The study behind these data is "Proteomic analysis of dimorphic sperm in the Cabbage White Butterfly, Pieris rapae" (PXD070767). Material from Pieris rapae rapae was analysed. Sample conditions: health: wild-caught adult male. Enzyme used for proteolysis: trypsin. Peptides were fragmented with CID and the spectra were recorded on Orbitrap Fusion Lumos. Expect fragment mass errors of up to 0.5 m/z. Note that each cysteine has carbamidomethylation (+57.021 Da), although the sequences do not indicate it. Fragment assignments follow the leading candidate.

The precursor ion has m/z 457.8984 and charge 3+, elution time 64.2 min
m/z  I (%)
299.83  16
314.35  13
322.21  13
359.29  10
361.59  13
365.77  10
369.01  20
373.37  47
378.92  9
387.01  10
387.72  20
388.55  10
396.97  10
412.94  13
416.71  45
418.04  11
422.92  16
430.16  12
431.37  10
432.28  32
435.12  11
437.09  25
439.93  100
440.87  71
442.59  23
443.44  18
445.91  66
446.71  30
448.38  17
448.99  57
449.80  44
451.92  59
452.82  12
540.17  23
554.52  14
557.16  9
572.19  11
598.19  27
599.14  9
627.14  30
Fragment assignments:
322.21: y2+
540.17: y4+
627.14: y5+
314.35: y5++
387.72: y6++
598.19: b5+
299.83: b5++
373.37: b6++
416.71: b7++
599.14: b5+ isotope
Proposed peptide: RIAEQFSSMFR, probability 99%
Elemental formula: C60H94N18O17S
Bonds covered: 4 of 10
From protein: Tubulin beta chain (PMACD_LOCUS10921, A0A821UX18)
Location: 380-390
Measured neutral mass: 1370.673 Da